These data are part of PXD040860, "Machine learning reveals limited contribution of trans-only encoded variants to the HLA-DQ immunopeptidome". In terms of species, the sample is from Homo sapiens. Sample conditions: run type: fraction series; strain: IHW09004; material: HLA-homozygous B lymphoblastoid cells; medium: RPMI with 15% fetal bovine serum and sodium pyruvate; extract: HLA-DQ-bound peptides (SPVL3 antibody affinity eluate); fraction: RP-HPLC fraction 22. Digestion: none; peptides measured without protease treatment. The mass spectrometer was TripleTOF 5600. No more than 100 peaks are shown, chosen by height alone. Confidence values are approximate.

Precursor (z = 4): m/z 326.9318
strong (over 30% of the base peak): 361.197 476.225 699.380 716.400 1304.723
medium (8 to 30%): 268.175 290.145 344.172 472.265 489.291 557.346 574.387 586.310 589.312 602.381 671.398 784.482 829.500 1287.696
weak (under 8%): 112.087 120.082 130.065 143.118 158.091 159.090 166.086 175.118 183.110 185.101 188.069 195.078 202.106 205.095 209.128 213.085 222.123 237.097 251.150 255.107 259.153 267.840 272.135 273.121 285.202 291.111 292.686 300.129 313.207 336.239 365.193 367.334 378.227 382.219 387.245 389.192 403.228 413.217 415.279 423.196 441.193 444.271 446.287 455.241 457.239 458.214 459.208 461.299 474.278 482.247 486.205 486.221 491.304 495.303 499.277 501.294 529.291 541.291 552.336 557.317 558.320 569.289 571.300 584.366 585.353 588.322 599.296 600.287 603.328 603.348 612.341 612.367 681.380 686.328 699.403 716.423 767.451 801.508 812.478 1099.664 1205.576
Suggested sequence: KRFGLNIDRW
Confidence: 90%
Other candidates: none
PTMs: none; Chemical formula: C60H93N19O14; Calculated monoisotopic mass: 1303.7149 Da; Matched intensity: 51%; Bonds covered: 7 of 9; Order not shown by the fragments: K1-R2, F3-G4
Marked peaks: [(112.087, "imm R-NH3"), (120.082, "imm F"), (159.090, "imm W"), (205.095, "y1"), (268.175, "b2-NH3"), (272.135, "int(DR)"), (285.202, "b2"), (292.686, "b5-H2O^2+"), (344.172, "y2-NH3"), (361.197, "y2"), (458.214, "y3-H2O"), (461.299, "a4"), (472.265, "b4-NH3"), (474.278, "int(RFGL)"), (476.225, "y3"), (489.291, "b4"), (571.300, "y4-H2O"), (584.366, "b5-H2O"), (585.353, "b5-NH3"), (589.312, "y4"), (602.381, "b5"), (686.328, "y5-NH3"), (699.403, "b6-NH3"), (716.423, "b6"), (801.508, "a7"), (812.478, "b7-NH3"), (829.500, "b7"), (1304.723, "precursor")]